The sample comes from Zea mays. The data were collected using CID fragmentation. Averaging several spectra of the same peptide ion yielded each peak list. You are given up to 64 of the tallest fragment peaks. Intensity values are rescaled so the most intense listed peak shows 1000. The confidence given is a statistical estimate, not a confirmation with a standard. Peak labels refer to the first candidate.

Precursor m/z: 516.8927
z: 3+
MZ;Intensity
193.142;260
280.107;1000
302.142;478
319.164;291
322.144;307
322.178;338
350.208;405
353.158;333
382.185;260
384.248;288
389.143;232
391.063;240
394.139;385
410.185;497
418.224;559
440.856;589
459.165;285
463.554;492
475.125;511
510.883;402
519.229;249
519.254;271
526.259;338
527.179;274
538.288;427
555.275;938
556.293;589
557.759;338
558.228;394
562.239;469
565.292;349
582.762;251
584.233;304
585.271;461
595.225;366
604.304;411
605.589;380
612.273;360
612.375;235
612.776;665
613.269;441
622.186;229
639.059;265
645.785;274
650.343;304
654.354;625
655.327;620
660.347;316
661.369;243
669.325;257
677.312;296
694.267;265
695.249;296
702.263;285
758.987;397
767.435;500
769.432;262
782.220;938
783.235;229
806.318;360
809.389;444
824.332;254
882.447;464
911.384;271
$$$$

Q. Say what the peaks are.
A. 319.164 -> y3; 418.224 -> y4; 555.275 -> y5; 654.354 -> y6; 767.435 -> y7; 882.447 -> y8; 782.220 -> b6; 302.142 -> y3-NH3; 612.273 -> y11-H2O²⁺; 612.776 -> y11-NH3²⁺; 280.107 -> a2; 510.883 -> parent-H2O³⁺; 350.208 -> internal IVH; 459.165 -> internal DDDI; 475.125 -> internal EDDD; 613.269 -> y11-NH3²⁺ isotope; 783.235 -> b6 isotope

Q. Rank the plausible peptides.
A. C(cam)FEDDDIVHVN(deam)GK
Assignment confidence: high

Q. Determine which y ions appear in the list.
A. y3, y4, y5, y6, y7 and y8.

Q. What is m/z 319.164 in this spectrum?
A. You are looking at y3 at m/z 319.164, which corresponds to the last 3 residues (NGK), charge 1+.

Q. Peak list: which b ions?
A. b6.

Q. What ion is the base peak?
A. The peak at m/z 280.107 belongs to a2, i.e. the first 2 residues (CF), charge 1+, minus CO.